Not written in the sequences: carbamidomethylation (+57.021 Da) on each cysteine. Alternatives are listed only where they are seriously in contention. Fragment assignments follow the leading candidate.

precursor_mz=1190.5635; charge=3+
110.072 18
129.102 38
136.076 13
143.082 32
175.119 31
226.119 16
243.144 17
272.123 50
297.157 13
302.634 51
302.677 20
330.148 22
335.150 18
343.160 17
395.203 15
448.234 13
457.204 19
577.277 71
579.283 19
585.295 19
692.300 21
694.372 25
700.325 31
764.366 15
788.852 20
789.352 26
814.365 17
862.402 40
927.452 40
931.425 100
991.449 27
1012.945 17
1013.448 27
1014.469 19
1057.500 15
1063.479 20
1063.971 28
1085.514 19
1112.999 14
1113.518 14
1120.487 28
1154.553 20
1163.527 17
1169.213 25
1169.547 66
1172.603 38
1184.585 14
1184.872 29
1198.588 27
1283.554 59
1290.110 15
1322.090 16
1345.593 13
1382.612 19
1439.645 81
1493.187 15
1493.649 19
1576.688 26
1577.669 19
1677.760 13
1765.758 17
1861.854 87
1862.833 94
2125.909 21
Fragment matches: 175.119 y1, 335.150 y2, 448.234 y3, 577.277 y4, 692.300 y5, 862.402 y7, 991.449 y8, 1120.487 y9, 1283.554 y10, 1382.612 y11, 1439.645 y12, 1576.688 y13, 788.852 y13++, 1677.760 y14, 1861.854 y16, 931.425 y16++, 1012.945 y17++, 2125.909 y18, 1063.479 y18++, 1112.999 y19++, 1322.090 y23++, 1493.187 y26++, 143.082 b2, 272.123 b3, 343.160 b4, 457.204 b5, 585.295 b6, 700.325 b7, 814.365 b8, 927.452 b9, 1014.469 b10, 1085.514 b11, 1198.588 b12, 1290.110 b24++, 764.366 b15-H2O++, 1057.500 b20-NH3++, 1169.213 prec-CH4SO+++, 1184.872 prec-NH3+++, 243.144 internal NK, 395.203 internal THGV, 579.283 internal PSTHGV, 110.072 imm H, 136.076 imm Y, 789.352 y13++ M+1, 1013.448 y17++ M+1, 1169.547 prec-CH4SO+++ M+1
Call: AAEANKDNLSALM[Oxidation]VTYPSTHGVYEEGIDEICR, probability 0.99
Mods: oxidation on M13 | Precursor mass error: +6.6 ppm | Matched intensity: 74% | Cleavages seen: 28 of 31 | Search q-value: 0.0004 | From protein: Glycine cleavage system P protein (LOC100845191, I1HQW3) | Organism: Brachypodium distachyon | Measured neutral mass: 3568.669 Da

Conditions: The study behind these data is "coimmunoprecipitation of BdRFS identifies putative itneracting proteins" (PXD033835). In terms of species, the sample is from Brachypodium distachyon. Protease: trypsin. For these measurements the instrument was Q Exactive HF and fragmentation was done by HCD.